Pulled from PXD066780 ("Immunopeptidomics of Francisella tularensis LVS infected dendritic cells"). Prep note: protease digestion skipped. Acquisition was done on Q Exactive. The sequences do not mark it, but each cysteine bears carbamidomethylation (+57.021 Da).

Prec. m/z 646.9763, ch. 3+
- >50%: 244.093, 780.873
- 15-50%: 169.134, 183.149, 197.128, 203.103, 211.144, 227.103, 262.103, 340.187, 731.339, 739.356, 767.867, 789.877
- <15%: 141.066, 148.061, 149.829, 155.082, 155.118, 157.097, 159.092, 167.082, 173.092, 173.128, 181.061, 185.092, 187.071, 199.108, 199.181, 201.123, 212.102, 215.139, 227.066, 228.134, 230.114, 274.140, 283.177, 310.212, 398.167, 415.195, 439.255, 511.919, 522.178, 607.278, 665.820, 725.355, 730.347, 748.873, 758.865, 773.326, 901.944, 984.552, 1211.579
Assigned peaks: int. SP-CO (157.097); int. SP-H2O (167.082); a2 (169.134); int. TV-CO (173.128); int. PL-CO (183.149); int. SP (185.092); b2 (197.128); int. TV (201.123); int. PL (211.144); int. VQ (228.134); y2-H2O (244.093); y2 (262.103); b3 (310.212); int. PLE (340.187); b4 (439.255); b12 2+ (665.820); b13-H2O 2+ (730.347); b13 2+ (739.356); b14-H2O 2+ (780.873); b14 2+ (789.877)
Call: VPLEDTM(+15.99)SPRTSFTVQD, 0.90
Modifications: oxidation on M7
Elemental formula: C82H131N21O31S
Error: +1.6 ppm
Bond coverage: 7 of 16
Source protein: Interleukin-6 receptor subunit beta (Il6st, Q00560)
Protein positions: 270-286
Taxon: Mus musculus